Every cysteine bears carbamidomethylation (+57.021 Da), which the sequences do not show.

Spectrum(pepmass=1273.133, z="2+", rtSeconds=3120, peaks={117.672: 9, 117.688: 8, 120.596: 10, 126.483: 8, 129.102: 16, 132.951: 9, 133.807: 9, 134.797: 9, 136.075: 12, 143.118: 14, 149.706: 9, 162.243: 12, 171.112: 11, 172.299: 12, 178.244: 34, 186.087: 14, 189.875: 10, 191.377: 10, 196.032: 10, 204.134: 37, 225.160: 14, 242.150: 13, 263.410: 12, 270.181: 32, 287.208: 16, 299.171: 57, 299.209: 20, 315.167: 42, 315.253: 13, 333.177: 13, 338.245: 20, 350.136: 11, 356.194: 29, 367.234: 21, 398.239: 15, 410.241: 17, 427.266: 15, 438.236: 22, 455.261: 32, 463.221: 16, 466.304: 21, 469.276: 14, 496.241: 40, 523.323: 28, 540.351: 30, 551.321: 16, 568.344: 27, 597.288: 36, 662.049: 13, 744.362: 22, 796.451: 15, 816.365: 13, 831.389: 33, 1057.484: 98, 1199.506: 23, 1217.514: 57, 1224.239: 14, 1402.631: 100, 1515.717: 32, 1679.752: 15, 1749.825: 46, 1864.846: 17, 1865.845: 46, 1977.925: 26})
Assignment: VGLQGIIDAYLGKCPESFTYEGK [0.99]
Mods: only the fixed ones; Elemental formula: C115H177N27O36S; Calculated mass: 2544.2570 Da; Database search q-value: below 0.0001; Residues the ladder does not order: V1-L3, A9-Y10, G12-K13, P15-E16, G22-K23
Identified fragments: a2 = 129.102, imm(Y) = 136.075, int. GL-CO = 143.118, int. GL = 171.112, int. QG = 186.087, y2 = 204.134, int. LQ = 242.150, b3 = 270.181, int. GLQ = 299.171, int. LGK = 299.209, y3-H2O = 315.167, y3 = 333.177, int. DAY = 350.136, int. GLQG = 356.194, b4 = 398.239, a5 = 427.266, b5-NH3 = 438.236, b5 = 455.261, int. IDAY = 463.221, y4 = 496.241, a6 = 540.351, b6-NH3 = 551.321, b6 = 568.344, y5 = 597.288, y6 = 744.362, b8 = 796.451, y7 = 831.389, y9 = 1057.484, y10-H2O = 1199.506, y10 = 1217.514, y12 = 1402.631, y13 = 1515.717, y15 = 1749.825, y16 = 1864.846, y17 = 1977.925

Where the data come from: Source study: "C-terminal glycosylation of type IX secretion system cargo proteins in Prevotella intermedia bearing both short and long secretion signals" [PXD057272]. The sample was taken from Prevotella intermedia ATCC 25611 = DSM 20706. Recorded for this sample: strain: ATCC 25611; medium: brain-heart infusion and tryptic soy broth with hemin, vitamin K and cysteine; time: 24 h growth. Digestion: trypsin. The data come from Orbitrap Fusion Lumos.